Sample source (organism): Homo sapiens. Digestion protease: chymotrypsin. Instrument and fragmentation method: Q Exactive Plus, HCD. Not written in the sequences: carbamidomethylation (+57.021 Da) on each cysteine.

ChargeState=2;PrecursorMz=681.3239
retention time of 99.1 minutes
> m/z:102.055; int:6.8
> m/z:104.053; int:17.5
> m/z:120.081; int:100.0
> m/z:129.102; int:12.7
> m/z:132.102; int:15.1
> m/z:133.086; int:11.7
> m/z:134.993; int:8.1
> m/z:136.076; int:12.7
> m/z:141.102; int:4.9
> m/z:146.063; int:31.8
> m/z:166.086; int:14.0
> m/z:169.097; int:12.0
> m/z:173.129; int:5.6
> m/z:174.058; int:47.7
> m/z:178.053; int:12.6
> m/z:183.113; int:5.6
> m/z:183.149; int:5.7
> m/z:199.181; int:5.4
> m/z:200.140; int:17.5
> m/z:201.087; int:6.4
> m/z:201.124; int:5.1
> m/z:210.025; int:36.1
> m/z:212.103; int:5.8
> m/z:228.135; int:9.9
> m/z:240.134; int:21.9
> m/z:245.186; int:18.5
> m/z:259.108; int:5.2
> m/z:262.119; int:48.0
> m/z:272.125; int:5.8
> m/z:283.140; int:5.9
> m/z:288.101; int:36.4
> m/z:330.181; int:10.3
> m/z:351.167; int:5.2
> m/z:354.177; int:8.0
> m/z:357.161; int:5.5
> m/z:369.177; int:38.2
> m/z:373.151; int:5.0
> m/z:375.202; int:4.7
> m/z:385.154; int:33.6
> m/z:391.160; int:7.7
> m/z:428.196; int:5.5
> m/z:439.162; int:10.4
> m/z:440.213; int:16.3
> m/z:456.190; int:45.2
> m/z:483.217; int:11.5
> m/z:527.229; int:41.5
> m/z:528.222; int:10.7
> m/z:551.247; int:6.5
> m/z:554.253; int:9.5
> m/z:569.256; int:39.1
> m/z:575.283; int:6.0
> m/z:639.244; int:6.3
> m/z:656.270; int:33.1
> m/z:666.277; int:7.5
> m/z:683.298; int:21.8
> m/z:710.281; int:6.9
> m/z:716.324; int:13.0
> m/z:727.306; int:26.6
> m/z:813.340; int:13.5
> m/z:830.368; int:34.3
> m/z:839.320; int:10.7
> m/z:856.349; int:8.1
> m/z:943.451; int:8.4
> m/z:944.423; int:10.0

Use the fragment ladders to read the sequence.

The precursor sits at m/z 681.3239 with charge 2+, so the neutral mass is 1360.633 Da.

Start at 1.007 (a proton) and follow the b series from the N-terminus:
b1 174.058: +173.051 = M with the terminal +42.01
b2 288.101: +114.043 = N
b3 385.154: +97.053 = P
b4 456.190: +71.036 = A
b5 527.229: +71.039 = A
b6 656.270: +129.041 = E
b7 727.306: +71.036 = A
b8 856.349: +129.043 = E
Whole peptide (MH+, less water) minus the last b ion: 487.28 = an unresolved gap

From these steps alone: (ac)-MNPAAEAE{487.28}.

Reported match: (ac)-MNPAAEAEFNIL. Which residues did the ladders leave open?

487.28 = FNIL (calculated 487.279)
Whole peptide: calculated 1360.633 Da, measured 1360.633.

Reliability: high
Annotation: imm. E = 102.06, imm. M = 104.05, imm. F = 120.08, y1 = 132.10, int(PA-28) = 141.10, a1 = 146.06, int(PA) = 169.10, b1 = 174.06, int(NI-28) = 200.14, int(AE) = 201.09, int(NP) = 212.10, int(NI) = 228.14, int(PAA) = 240.13, y2 = 245.19, int(FN) = 262.12, int(AAE) = 272.13, int(NPA) = 283.14, b2 = 288.10, int(NPAA) = 354.18, a3 = 357.16, int(PAAE) = 369.18, int(EFN-18) = 373.15, int(FNI) = 375.20, b3 = 385.15, int(EFN) = 391.16, a4 = 428.20, b4-17 = 439.16, int(PAAEA) = 440.21, b4 = 456.19, b5 = 527.23, int(PAAEAE) = 569.26, b6-17 = 639.24, b6 = 656.27, b7-17 = 710.28, b7 = 727.31, b8-17 = 839.32, b8 = 856.35